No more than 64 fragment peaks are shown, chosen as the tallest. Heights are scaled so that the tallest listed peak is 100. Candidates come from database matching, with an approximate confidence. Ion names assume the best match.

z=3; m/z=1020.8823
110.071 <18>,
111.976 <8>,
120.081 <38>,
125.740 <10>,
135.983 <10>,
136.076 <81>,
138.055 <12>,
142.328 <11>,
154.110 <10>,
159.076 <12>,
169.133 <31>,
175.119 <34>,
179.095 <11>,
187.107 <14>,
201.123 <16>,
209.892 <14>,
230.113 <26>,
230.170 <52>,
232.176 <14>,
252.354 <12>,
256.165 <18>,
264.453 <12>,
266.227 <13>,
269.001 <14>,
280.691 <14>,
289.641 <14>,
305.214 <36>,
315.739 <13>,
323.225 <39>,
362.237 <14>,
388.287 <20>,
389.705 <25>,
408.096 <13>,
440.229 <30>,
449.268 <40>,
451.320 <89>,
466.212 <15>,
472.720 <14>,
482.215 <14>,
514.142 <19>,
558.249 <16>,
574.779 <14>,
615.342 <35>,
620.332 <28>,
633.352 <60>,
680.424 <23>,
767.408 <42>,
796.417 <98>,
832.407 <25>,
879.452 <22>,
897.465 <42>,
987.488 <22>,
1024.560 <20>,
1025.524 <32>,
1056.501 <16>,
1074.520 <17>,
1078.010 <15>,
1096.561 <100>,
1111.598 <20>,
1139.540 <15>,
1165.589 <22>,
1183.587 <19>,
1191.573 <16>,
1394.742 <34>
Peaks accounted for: 451.32 y1 +K[+304.2071], 680.42 y3 +QT, 1024.56 y6 +SQE, 1111.60 y7 +S, 1394.74 y10 +PVS, 362.24 b1 +[+304.2071]-G, 449.27 b2 +S, 633.35 b4 +PS, 796.42 b5 +Y, 897.47 b6 +T, 1025.52 b7 +Q, 1096.56 b8 +A, 1183.59 b9 +S, 615.34 b4-H2O, 879.45 b6-H2O, 1165.59 b9-H2O, 159.08 int. AS, 187.11 int. VS, 201.12 int. SL, 230.11 int. TQ, 136.08 imm(Y), 305.21 cleaved tag
Ranked matches: {"[+304.2071]-GSPSYTQASLGVLTPVSSSQEQTK[+304.2071]": "99%"}
Mods: a TMTpro tag on the N-terminus and a TMTpro tag on K24; Molecular formula: C120[13C]14H220N30[15N]4O46; Calculated mass: 3059.6272 Da; Precursor error: -0.7 ppm; Share of listed intensity explained: 52%; From protein: Zinc finger transcription factor Trps1 (Trps1, V9GX74); Position in protein: 806-829; Protein's organism: Mus musculus; Precursor neutral mass: 3059.625 Da; Order taken from the database: P3-S4, L10-T14, P15-S17, S19-E21, Q22-T23

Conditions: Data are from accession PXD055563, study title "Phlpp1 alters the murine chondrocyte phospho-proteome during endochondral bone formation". The sample under study is from Mus musculus. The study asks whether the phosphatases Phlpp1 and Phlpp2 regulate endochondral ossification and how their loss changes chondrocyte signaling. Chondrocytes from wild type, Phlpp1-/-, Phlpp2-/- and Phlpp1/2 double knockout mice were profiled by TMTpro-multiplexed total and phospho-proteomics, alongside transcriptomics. The proteins underwent trypsin digestion. The measurements were made on Orbitrap Fusion Lumos.